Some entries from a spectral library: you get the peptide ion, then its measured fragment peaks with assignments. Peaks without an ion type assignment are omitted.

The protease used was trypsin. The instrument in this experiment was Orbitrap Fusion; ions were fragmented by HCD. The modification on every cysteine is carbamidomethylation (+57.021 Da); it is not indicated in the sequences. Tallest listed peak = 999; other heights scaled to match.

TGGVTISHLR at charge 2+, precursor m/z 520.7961
110.071;69 Imm-H
131.081;68 a(2)
159.076;156 b(2)
173.128;61 int(VT-CO)
175.119;102 y(1)
187.144;44 int(TI-CO)
198.087;27 b(3)-H2O
201.123;35 int(VT)
215.139;20 int(TI)
216.098;477 b(3)
223.155;42 int(HL-CO)
240.134;21 int(GVT-H2O)
251.150;153 int(HL)
258.145;32 int(GVT)
287.171;341 a(4)
288.203;58 y(2)
297.156;36 b(4)-H2O
313.192;21 y(5)²⁺
315.166;117 b(4)
363.716;107 y(6)²⁺
388.219;19 a(5)
398.204;77 b(5)-H2O
413.251;43 y(7)²⁺
416.214;49 b(5)
425.262;93 y(3)
432.756;20 y(8)-H2O²⁺
441.762;104 y(8)²⁺
461.267;21 y(9)-H2O²⁺
470.272;117 y(9)²⁺
511.288;31 b(6)-H2O
511.791;62 parent-H2O²⁺
512.294;490 y(4)
625.378;322 y(5)
708.415;27 y(6)-H2O
709.403;33 y(6)-NH3
726.426;999 y(6)
825.494;73 y(7)
882.515;150 y(8)
939.536;82 y(9)
P(correct): 99%

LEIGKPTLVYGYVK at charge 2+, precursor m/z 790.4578
136.076;650 Imm-Y
147.113;402 y(1)
215.139;402 a(2)
243.134;723 b(2)
246.181;140 y(2)
299.207;250 int(IGK)
314.207;82 int(TLV)
466.265;133 y(4)
629.329;163 y(5)
669.394;87 y(12)²⁺
1039.578;999 y(9)
1224.693;179 y(11)
P(correct): 99%

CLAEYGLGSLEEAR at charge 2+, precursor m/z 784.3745
133.043;163 a(1)
136.075;330 Imm-Y
175.119;160 y(1)
183.112;62 int(SL-H2O)
185.128;52 int(LA)
201.087;73 int(AE)
201.123;72 int(SL)
215.139;57 int(LE-CO)
243.134;38 int(LE)
246.127;999 a(2)
246.156;145 y(2)
274.122;500 b(2)
314.170;42 int(LAE)
345.159;527 b(3)
364.150;43 int(AEY)
375.199;90 y(3)
446.207;58 a(4)
474.201;164 b(4)
504.240;65 y(4)
617.324;43 y(5)
704.356;88 y(6)
761.378;397 y(7)
874.462;165 y(8)
931.482;751 y(9)
1094.546;609 y(10)
1205.573;49 y(11)-H2O
1223.587;345 y(11)
1294.624;507 y(12)
P(correct): 99%

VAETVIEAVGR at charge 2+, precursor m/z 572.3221
143.118;729 a(2)
171.113;774 b(2)
175.119;214 y(1)
228.134;166 int(AVG)
232.140;156 y(2)
300.155;285 b(3)
383.192;243 b(4)-H2O
401.203;140 b(4)
402.245;291 y(4)
482.260;134 b(5)-H2O
531.288;475 y(5)
644.371;999 y(6)
743.439;360 y(7)
844.487;474 y(8)
973.528;417 y(9)
1044.566;153 y(10)
P(correct): 99%